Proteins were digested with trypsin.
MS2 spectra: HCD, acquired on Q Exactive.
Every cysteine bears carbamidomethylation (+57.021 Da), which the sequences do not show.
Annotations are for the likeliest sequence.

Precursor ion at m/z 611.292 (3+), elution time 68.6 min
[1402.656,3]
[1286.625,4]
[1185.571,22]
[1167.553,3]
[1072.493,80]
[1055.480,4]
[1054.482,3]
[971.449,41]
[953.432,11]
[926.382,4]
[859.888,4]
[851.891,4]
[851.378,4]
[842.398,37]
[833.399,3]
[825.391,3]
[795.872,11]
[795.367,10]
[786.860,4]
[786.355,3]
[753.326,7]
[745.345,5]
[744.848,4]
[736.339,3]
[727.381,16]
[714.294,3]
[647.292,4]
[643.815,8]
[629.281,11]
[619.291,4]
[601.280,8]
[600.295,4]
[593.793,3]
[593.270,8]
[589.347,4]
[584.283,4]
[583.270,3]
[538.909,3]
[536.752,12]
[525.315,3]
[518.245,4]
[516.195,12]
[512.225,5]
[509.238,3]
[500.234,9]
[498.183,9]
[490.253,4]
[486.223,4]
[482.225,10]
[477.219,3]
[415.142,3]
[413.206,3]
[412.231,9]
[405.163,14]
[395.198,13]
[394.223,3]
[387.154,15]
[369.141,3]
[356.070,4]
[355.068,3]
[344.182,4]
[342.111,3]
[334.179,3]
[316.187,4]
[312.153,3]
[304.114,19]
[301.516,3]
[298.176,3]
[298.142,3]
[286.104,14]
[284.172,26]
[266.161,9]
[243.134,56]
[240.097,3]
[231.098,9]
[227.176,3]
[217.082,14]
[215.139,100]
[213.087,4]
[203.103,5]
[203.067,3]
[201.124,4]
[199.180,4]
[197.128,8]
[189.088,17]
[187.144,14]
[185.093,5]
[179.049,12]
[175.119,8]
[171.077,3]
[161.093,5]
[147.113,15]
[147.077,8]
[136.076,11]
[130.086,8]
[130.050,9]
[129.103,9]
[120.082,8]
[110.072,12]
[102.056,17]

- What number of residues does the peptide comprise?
  Number of residues: 16.

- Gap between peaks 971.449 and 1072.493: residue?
  They sit 101.044 apart, and that matches threonine (T) (residue mass 101.048).

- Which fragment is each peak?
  {"y1": 147.113, "y2": 284.172, "y3": 412.231, "y4": 525.315, "y6": 727.381, "y7": 842.398, "y8": 971.449, "y8++": 486.223, "y9": 1072.493, "y9++": 536.752, "y10": 1185.571, "y11": 1286.625, "y11++": 643.815, "y13++": 744.848, "y14++": 795.367, "y15++": 859.888, "b2": 243.134, "b3": 344.182, "b6": 647.292, "y1-H2O": 129.103, "y1-NH3": 130.086, "y2-H2O": 266.161, "y3-H2O": 394.223, "y3-NH3": 395.198, "y8-H2O": 953.432, "y8-H2O++": 477.219, "y9-H2O": 1054.482, "y9-NH3": 1055.480, "y10-H2O": 1167.553, "y10-H2O++": 584.283, "y13-NH3++": 736.339, "y14-H2O++": 786.355, "y14-NH3++": 786.860, "y15-NH3++": 851.378, "b4-H2O": 413.206, "b6-H2O": 629.281, "a2": 215.139, "a3": 316.187, "a6": 619.291, "int. TS-CO": 161.093, "int. TS-H2O": 171.077, "int. TS": 189.088, "int. SL": 201.124, "int. SD": 203.067, "int. ET-CO": 203.103, "int. ET-H2O": 213.087, "int. DT": 217.082, "int. ET": 231.098, "int. TSD-H2O": 286.104, "int. TSD": 304.114, "int. TSDT": 405.163, "imm(E)": 102.056, "imm(H)": 110.072, "y13++ isotope": 745.345, "y14++ isotope": 795.872}

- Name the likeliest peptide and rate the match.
  1) IETSDTLTEDDSLQHK, probability 99%

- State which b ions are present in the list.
  b2, b3 and b6.

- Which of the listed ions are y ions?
  y1, y2, y3, y4, y6, y7, y8, y9, y10, y11, y13, y14 and y15.

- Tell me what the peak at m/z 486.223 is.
  m/z: 486.223 | Ion: y8++ | Description: the last 8 residues (EDDSLQHK), charge 2+